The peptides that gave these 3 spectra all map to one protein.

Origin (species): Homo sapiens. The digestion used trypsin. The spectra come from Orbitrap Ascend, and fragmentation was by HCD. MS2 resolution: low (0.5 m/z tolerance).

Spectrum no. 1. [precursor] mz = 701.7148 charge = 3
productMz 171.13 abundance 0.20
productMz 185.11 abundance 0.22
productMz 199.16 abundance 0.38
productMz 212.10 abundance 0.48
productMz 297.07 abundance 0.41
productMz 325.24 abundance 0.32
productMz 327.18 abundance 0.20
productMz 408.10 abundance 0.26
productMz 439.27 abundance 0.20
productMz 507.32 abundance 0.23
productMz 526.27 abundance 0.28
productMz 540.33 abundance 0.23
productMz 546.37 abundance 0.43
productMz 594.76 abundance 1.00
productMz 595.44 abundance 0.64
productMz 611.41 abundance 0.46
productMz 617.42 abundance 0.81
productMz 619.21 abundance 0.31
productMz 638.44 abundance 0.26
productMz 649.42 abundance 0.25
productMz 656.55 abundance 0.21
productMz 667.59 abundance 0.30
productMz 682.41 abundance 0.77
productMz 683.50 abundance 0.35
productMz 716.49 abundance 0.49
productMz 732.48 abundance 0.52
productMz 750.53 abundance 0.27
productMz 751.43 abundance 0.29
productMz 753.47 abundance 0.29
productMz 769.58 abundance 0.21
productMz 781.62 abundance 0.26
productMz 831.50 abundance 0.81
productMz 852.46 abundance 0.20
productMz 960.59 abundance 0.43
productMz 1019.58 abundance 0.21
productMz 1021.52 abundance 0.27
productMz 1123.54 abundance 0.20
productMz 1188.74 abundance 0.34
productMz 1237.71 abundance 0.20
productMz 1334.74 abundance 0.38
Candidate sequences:
- LIGLSATLPNYEDVATFLR(+10) - confident
Fragment annotation: 185.11: y1; 199.16: a2; 546.37: y4; 617.42: y5; 619.21: y10^2; 638.44: b7-H2O; 656.55: b7; 667.59: y11^2; 716.49: y6; 751.43: b8-H2O; 769.58: b8; 831.50: y7; 960.59: y8; 1123.54: y9; 1237.71: y10; 1334.74: y11

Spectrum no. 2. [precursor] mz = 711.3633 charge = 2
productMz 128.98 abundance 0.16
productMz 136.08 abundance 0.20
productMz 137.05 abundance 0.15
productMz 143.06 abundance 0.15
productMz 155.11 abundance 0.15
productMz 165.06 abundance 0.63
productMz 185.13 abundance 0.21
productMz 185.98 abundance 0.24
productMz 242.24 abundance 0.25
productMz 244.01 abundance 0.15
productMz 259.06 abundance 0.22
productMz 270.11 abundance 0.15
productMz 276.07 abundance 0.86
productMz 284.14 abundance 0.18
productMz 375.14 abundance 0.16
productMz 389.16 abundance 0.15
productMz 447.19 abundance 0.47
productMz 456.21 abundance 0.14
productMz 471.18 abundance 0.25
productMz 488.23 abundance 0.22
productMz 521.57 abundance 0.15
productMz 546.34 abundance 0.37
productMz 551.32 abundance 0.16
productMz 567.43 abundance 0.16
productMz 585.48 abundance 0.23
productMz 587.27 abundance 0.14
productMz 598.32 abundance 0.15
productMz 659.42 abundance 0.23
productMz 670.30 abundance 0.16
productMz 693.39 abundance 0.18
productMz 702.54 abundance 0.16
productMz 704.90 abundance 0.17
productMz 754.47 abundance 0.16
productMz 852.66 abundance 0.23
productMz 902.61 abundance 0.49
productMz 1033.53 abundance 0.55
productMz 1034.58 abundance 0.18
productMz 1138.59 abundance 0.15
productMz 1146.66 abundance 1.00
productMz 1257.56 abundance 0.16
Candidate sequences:
- FQIMNEIVYEK(+8) - confident
Fragment annotation: 136.08: immonium Y; 155.11: y1; 259.06: b2-NH3; 276.07: b2; 284.14: y2; 389.16: b3; 447.19: y3; 546.34: y4; 659.42: y5; 702.54: parent-H2O^2; 902.61: y7; 1033.53: y8; 1034.58: y8 iso1; 1138.59: b9; 1146.66: y9; 1257.56: y10-NH3

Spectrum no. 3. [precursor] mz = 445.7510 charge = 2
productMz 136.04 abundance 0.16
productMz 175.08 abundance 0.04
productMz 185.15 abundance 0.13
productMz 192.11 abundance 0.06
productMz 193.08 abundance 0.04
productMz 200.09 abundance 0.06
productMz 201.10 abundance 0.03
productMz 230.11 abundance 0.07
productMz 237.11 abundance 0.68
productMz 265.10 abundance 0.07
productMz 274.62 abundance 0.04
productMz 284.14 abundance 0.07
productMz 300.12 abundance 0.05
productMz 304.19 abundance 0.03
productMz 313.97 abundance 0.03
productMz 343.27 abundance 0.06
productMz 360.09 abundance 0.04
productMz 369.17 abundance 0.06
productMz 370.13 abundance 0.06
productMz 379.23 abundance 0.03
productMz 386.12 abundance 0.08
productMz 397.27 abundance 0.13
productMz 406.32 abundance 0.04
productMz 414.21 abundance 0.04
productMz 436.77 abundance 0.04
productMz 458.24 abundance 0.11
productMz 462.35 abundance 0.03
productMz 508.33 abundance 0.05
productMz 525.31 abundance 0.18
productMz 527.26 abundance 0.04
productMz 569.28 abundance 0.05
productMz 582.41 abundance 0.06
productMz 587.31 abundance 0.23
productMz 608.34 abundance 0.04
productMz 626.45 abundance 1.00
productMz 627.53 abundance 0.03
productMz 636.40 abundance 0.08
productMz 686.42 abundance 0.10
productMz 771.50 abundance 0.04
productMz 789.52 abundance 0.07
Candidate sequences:
- TYTQLVR(+10) - confident
Fragment annotation: 136.04: immonium Y; 185.15: y1; 237.11: a2; 265.10: b2; 284.14: y2; 379.23: y3-H2O; 397.27: y3; 436.77: parent-H2O^2; 508.33: y4-NH3; 525.31: y4; 608.34: y5-H2O; 626.45: y5; 627.53: y5 iso1; 771.50: y6-H2O; 789.52: y6

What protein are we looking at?
U5 small nuclear ribonucleoprotein 200 kDa helicase (SNRNP200, O75643).